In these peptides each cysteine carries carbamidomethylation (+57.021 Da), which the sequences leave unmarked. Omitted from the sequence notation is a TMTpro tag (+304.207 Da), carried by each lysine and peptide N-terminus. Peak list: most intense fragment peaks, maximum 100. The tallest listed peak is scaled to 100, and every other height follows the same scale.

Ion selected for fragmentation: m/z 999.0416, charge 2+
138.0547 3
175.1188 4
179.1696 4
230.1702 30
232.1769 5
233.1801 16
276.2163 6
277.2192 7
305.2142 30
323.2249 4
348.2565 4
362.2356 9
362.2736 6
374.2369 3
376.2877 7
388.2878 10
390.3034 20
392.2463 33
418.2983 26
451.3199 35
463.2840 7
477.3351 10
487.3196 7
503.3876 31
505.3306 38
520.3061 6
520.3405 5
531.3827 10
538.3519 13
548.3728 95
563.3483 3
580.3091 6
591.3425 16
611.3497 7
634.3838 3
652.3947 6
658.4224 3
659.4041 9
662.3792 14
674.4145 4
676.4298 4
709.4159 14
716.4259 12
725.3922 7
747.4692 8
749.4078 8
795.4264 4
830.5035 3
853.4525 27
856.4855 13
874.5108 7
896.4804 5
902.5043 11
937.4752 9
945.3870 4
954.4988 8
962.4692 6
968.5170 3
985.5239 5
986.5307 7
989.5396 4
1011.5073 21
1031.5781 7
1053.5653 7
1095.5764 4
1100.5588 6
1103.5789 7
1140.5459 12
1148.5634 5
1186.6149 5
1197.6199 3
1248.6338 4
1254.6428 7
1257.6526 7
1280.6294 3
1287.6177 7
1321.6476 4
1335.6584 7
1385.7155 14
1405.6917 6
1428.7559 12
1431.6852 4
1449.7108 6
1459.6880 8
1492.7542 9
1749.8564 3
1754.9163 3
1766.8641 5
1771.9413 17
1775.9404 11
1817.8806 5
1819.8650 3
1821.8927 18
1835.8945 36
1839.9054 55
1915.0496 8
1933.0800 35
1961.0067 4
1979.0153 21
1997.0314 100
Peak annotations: 548.3728 is y(2)+, 505.3306 is b(2)+, 451.3199 is y(1)+, 392.2463 is b(1)+, 305.2142 is tag ion, 1385.7155 is b(10)-CH4SO+, 1428.7559 is y(10)-CH4SO+, 716.4259 is b(4)+, 902.5043 is b(5)+, 477.3351 is a(2)+, 659.4041 is y(3)-NH3+, 1492.7542 is y(10)+, 747.4692 is y(4)+, 874.5108 is a(5)+, 1103.5789 is b(7)+, 1031.5781 is y(7)-CH4SO+, 1257.6526 is b(9)-CH4SO+, 487.3196 is b(2)-H2O+, 1449.7108 is b(10)+, 1186.6149 is b(8)-CH4SO+, 1095.5764 is y(7)+, 989.5396 is b(6)+, 1321.6476 is b(9)+, 676.4298 is y(3)+, 658.4224 is y(3)-H2O+, 830.5035 is y(5)-CH4SO+
Top hit: SLPNWSNM(+15.99)AQPK 99%
Modified residues: oxidation on M8
Formula: C76[13C]14H143N19[15N]4O25S
Theoretical neutral mass: 1996.0697 Da
Error: -0.5 ppm
Backbone bonds with an ion: 10 of 11
Protein: Exocyst complex component Sec8 (EXOC4, A0A9F3QSJ1)
Location: 122-133
Species: Python bivittatus
Neutral mass: 1996.069 Da

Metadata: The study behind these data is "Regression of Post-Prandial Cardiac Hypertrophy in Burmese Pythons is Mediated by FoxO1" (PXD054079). The biological source of the sample is Python bivittatus. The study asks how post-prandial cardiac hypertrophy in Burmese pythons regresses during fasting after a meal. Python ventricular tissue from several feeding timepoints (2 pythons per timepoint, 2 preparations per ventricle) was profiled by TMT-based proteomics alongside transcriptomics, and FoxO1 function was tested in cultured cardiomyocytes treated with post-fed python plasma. Conditions of this sample: material: heart ventricle tissue; mixed: pooled feeding timepoints (TMT multiplex). Proteins were subjected to digestion with trypsin. The data come from Q Exactive HF-X. Fragment m/z values are singly charged equivalents where a charge could be assigned, and as recorded otherwise.